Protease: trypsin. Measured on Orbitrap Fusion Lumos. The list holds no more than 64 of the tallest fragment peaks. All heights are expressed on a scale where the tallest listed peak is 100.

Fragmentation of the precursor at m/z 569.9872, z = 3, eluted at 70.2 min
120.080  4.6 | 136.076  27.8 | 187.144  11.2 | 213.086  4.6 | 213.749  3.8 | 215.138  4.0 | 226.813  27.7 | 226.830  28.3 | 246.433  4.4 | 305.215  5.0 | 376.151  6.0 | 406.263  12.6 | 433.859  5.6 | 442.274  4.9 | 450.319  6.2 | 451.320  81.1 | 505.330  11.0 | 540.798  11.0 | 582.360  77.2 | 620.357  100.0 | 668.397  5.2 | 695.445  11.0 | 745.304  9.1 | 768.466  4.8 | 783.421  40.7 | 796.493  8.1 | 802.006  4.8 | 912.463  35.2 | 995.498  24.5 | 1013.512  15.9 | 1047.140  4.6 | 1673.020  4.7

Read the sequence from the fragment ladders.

Precursor neutral mass is 1706.940 Da (m/z 569.9872, charge state 3+).

In the y series, reading runs from the C-terminus and begins at water plus a proton (19.018):
y1 451.320: +432.302 = K(+304.21)
y2 582.360: +131.040 = M
y3 695.445: +113.085 = L/I
y4 796.493: +101.048 = T
MH+ exceeds the last y ion by 911.45, corresponding to a gap, not read here

Starting from a proton (1.007), the b series reads from the N-terminus:
b1 406.263: +405.256 = T with the terminal +304.21
b2 505.330: +99.067 = V
b3 620.357: +115.027 = D
b4 783.421: +163.064 = Y
b5 912.463: +129.042 = E
b6 1013.512: +101.049 = T
Remaining mass between the last b ion and MH+ - H2O: 676.42 = a gap, not read here

The peptide [TMTpro]-TVDYETLMK[TMTpro] is the match, with a theoretical mass of 1706.941 Da. These steps cannot tell L from I.

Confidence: 0.99
Peak annotations: [(136.076, "Imm-Y"), (187.144, "internal-TL-CO"), (215.138, "internal-TL"), (305.215, "tag ion"), (406.263, "b1"), (451.320, "y1"), (505.330, "b2"), (582.360, "y2"), (620.357, "b3"), (695.445, "y3"), (783.421, "b4"), (796.493, "y4"), (912.463, "b5"), (995.498, "b6-H2O"), (1013.512, "b6")]